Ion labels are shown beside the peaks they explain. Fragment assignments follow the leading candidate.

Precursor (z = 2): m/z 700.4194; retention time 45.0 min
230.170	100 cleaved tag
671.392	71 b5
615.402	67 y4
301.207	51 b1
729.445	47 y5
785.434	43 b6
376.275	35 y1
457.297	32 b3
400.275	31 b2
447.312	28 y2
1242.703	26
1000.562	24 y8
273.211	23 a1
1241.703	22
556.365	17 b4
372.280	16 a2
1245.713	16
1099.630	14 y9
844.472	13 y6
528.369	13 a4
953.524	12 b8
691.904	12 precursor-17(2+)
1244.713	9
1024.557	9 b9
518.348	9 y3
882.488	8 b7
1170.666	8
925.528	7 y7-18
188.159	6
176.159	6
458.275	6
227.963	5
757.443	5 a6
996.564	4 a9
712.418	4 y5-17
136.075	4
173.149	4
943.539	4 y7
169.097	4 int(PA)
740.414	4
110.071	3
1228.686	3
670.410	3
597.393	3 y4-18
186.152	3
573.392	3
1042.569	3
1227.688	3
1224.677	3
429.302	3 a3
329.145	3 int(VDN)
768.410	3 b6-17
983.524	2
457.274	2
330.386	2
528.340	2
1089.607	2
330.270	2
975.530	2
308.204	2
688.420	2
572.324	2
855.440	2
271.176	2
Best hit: (+229.16)-AVGVDNPAAK(+229.16)
Probability correct: 0.99
Molecular formula: C56[13C]8H108N14[15N]2O18; Calculated monoisotopic mass: 1398.8237 Da; Error: +0.4 ppm; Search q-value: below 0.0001; Neutral mass: 1398.824 Da; Order taken from the database: none

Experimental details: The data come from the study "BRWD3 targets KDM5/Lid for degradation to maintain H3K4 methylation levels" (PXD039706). This one is from Drosophila melanogaster. The proteins underwent trypsin digestion. Setup: Orbitrap Fusion, HCD.